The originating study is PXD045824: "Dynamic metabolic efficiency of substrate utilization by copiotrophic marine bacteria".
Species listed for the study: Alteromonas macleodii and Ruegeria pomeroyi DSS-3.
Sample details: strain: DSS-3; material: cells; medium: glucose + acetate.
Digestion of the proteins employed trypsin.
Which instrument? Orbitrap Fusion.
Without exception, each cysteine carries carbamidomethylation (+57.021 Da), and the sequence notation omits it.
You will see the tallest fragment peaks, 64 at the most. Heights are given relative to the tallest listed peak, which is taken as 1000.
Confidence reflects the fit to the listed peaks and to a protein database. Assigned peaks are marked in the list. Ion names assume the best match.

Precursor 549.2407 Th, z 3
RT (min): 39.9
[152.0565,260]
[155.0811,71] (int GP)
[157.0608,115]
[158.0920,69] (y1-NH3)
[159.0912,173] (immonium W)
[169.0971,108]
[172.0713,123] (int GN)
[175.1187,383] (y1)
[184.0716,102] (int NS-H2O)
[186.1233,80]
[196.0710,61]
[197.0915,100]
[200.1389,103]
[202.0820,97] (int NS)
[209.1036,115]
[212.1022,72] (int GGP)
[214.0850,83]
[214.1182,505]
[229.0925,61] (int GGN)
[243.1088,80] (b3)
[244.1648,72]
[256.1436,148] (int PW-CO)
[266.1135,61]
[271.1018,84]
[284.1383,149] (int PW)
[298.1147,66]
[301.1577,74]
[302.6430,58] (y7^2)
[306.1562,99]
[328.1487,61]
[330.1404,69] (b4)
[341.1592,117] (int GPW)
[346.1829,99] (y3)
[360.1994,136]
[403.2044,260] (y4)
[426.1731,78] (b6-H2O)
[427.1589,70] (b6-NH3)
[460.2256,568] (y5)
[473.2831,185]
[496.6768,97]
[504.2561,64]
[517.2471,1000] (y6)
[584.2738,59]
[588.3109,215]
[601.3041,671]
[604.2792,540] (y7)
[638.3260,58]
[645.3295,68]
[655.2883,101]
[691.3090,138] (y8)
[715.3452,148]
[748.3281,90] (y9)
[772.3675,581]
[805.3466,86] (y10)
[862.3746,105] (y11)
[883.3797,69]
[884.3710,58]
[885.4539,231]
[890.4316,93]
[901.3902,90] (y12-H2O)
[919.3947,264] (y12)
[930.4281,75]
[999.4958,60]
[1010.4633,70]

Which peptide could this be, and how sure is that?
AGNSGGPWGGGGSSGGGGNR
Assignment confidence: 99%
Apparently also in the isolation window: VNIGNPGSGQR, 2+, precursor 549.79. Ions: b2 at 214.1182, y3 at 360.1994, y6 at 601.3041, y7 at 715.3452, y8 at 772.3675, y9 at 885.4539, y10 at 999.4958